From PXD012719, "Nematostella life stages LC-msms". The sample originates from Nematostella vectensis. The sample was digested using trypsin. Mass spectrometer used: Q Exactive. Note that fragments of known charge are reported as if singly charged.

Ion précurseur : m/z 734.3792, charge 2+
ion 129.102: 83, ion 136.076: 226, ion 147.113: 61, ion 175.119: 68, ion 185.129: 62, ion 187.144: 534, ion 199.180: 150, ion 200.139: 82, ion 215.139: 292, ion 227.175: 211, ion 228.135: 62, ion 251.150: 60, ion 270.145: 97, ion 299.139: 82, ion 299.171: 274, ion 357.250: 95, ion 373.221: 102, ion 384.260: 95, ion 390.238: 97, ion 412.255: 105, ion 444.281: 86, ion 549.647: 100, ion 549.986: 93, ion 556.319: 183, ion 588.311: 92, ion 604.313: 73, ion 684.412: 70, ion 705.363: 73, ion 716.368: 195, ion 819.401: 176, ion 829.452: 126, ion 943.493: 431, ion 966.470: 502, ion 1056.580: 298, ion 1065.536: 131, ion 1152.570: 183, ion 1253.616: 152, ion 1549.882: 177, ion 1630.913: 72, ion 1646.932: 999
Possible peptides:
* TLTSVFNTC(cam)SPIK, very high
Precursor mass error: -0.0 ppm; Backbone bonds with an ion: 10 of 12; Source protein: Lysosomal Pro-X carboxypeptidase (NEMVEDRAFT_v1g120931, A7SJW1); Position in protein: 200-212; Protein's organism: Nematostella vectensis; Neutral mass: 1466.744 Da
Ion assignments: y1 +K (147.113), y3 +PI (357.250), y4 +S (444.281), y5 +C(cam) (604.313), y6 +T (705.363), y7 +N (819.401), y8 +F (966.470), y9 +V (1065.536), y10 +S (1152.570), y11 +T (1253.616), b2 +TL (215.139), y1-H2O (129.102), a2 (187.144)